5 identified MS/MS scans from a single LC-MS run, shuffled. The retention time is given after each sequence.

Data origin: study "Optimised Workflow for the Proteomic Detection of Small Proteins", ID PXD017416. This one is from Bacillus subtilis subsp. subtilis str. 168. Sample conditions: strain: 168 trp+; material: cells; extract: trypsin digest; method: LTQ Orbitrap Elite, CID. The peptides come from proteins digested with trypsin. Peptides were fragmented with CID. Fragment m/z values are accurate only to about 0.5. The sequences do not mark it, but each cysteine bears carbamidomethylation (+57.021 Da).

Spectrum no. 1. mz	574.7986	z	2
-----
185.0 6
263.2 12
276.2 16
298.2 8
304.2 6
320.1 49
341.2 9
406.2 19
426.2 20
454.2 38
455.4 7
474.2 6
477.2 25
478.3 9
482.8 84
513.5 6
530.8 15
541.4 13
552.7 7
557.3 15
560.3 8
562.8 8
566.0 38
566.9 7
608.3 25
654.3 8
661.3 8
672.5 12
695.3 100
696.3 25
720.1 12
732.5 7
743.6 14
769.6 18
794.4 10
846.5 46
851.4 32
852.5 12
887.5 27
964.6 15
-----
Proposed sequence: AILGVSMACAR (0.99)
Labelled peaks: 185.0 b2 | 298.2 b3 | 406.2 y3 | 426.2 y8 2+ | 454.2 b5 | 455.4 b5 isotope | 477.2 y4 | 478.3 y4 isotope | 482.8 y9 2+ | 513.5 a6 | 541.4 b6 | 566.0 prec-H2O 2+ | 608.3 y5 | 672.5 b7 | 695.3 y6 | 696.3 y6 isotope | 743.6 b8 | 794.4 y7 | 851.4 y8 | 852.5 y8 isotope | 964.6 y9
Retention time: 69.9 min

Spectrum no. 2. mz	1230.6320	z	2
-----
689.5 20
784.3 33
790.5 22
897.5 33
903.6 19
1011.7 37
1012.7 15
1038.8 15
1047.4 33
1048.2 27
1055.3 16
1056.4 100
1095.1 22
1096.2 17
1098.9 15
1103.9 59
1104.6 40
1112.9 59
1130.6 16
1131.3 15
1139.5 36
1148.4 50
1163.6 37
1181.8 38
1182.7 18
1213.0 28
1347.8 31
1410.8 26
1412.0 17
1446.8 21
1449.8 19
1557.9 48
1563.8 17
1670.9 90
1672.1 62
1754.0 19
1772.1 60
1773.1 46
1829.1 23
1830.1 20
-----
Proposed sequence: RAVEQAELNGLNDFLTGPNAIAF (0.99)
Labelled peaks: 689.5 y7 | 784.3 b7 | 790.5 y8 | 897.5 b8 | 903.6 y9 | 1011.7 b9 | 1012.7 b9 isotope | 1056.4 b20 2+ | 1112.9 b21 2+ | 1148.4 b22 2+ | 1181.8 b11 | 1182.7 b11 isotope | 1410.8 b13 | 1412.0 b13 isotope | 1449.8 y14 | 1557.9 b14 | 1563.8 y15 | 1670.9 b15 | 1672.1 b15 isotope | 1754.0 b16-H2O | 1772.1 b16 | 1773.1 b16 isotope | 1829.1 b17 | 1830.1 b17 isotope
Retention time: 141.5 min

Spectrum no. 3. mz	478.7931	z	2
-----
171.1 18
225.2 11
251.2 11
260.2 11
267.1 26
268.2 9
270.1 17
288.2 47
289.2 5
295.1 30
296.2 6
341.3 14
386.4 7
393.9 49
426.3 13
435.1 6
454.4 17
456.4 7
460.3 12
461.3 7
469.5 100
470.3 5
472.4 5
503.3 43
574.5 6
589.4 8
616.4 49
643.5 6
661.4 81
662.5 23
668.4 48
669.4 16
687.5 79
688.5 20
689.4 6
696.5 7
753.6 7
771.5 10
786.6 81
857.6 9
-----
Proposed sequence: VAVAIENLK (0.99)
Labelled peaks: 171.1 b2 | 260.2 y2 | 270.1 b3 | 341.3 b4 | 393.9 y7 2+ | 454.4 b5 | 469.5 prec-H2O 2+ | 503.3 y4 | 616.4 y5 | 687.5 y6 | 688.5 y6 isotope | 786.6 y7 | 857.6 y8
Retention time: 57.3 min

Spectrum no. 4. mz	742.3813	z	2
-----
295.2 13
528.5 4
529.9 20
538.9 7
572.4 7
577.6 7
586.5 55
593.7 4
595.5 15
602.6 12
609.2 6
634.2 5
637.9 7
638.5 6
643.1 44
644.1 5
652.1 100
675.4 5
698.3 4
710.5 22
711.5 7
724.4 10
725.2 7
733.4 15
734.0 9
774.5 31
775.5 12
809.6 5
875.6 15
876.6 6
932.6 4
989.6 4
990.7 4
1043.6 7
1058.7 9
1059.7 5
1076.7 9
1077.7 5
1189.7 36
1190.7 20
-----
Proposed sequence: RADGQFVTGGSILY (0.99)
Labelled peaks: 295.2 y2 | 528.5 b5 | 529.9 b11-H2O 2+ | 538.9 b11 2+ | 586.5 b12-H2O 2+ | 595.5 b12 2+ | 643.1 b13-H2O 2+ | 652.1 b13 2+ | 675.4 b6 | 710.5 y7 | 711.5 y7 isotope | 733.4 prec-H2O 2+ | 774.5 b7 | 775.5 b7 isotope | 809.6 y8 | 875.6 b8 | 876.6 b8 isotope | 932.6 b9 | 989.6 b10 | 1058.7 b11-H2O | 1076.7 b11 | 1077.7 b11 isotope | 1189.7 b12 | 1190.7 b12 isotope
Retention time: 88.5 min

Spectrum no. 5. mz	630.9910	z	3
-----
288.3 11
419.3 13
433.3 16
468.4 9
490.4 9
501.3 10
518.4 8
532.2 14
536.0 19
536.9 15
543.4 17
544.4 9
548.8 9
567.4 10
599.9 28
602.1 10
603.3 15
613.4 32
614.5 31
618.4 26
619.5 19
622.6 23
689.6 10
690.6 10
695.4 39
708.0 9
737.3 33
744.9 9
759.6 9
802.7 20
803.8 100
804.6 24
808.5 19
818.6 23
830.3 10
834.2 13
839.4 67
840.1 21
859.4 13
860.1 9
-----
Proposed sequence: DVAGDGTTTATVLAQAMIR (0.99)
Labelled peaks: 288.3 y2 | 419.3 y3 | 490.4 y4 | 602.1 b13 2+ | 618.4 y5 | 737.3 b16 2+ | 803.8 y16 2+ | 839.4 y17 2+
Retention time: 124.8 min